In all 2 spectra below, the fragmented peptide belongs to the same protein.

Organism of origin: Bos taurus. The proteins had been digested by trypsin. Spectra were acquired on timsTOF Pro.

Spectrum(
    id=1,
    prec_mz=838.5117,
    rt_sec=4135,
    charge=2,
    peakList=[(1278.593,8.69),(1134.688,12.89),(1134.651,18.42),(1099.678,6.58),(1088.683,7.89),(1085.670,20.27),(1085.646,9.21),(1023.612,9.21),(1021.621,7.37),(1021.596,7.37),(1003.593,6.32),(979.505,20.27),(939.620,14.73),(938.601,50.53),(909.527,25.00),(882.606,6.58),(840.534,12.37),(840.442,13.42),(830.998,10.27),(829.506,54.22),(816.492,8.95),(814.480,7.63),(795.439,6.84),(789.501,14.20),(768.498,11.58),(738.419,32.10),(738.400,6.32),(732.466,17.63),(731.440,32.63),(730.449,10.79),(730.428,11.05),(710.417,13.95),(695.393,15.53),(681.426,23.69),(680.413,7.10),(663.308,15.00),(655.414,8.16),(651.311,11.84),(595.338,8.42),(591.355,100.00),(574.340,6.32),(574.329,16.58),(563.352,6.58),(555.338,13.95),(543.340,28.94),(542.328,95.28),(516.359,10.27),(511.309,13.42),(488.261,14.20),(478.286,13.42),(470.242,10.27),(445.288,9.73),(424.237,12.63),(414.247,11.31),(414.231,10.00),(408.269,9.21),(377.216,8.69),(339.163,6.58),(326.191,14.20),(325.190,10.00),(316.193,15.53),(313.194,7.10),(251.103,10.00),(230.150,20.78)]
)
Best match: LTTKFFGILIPQVAK
Certainty: 0.99
Peak labels: 230.150 int. TK, 377.216 int. TKF, 511.309 b9²⁺, 542.328 y5, 543.340 y10²⁺, 563.352 a5, 574.329 b5-NH3, 591.355 b5, 655.414 y6, 680.413 b12²⁺, 731.440 y13²⁺, 738.419 b6, 768.498 y7, 795.439 b7, 829.506 prec-H2O²⁺, 938.601 y9, 1003.593 b9-H2O, 1021.596 b9, 1085.670 y10, 1134.688 b10

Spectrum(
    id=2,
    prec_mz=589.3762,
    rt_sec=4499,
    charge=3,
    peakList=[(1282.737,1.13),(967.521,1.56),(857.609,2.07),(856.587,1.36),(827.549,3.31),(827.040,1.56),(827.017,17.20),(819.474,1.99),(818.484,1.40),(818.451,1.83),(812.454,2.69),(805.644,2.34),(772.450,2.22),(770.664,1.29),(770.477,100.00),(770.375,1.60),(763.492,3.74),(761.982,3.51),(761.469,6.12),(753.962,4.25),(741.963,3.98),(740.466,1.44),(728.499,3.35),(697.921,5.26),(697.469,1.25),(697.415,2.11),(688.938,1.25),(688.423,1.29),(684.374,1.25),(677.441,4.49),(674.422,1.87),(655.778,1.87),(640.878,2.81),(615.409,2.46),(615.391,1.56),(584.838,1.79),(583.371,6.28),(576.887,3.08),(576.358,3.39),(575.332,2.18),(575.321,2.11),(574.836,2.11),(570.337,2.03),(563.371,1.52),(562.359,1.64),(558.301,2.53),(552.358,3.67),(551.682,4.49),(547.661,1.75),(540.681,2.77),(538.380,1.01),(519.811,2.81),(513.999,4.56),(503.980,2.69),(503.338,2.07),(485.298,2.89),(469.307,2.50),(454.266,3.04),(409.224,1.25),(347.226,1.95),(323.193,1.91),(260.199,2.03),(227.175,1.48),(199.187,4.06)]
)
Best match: LIGELRLDKLLLELK
Certainty: 0.99
Peak labels: 227.175 b2, 260.199 y2, 485.298 y4-NH3, 519.811 b9²⁺, 551.682 y14³⁺, 576.358 b10²⁺, 583.371 prec-H2O³⁺, 615.409 y5, 677.441 y11²⁺, 728.499 y6, 741.963 y12²⁺, 753.962 b13²⁺, 761.469 y13-H2O²⁺, 770.477 y13²⁺, 827.017 y14²⁺, 856.587 y7

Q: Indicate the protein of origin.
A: Bactericidal permeability-increasing protein (BPI, P17453).

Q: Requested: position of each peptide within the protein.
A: LTTKFFGILIPQVAK (319-333), LIGELRLDKLLLELK (401-415).

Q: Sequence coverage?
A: The sequence coverage is 30 of 482 residues, equal to 6%.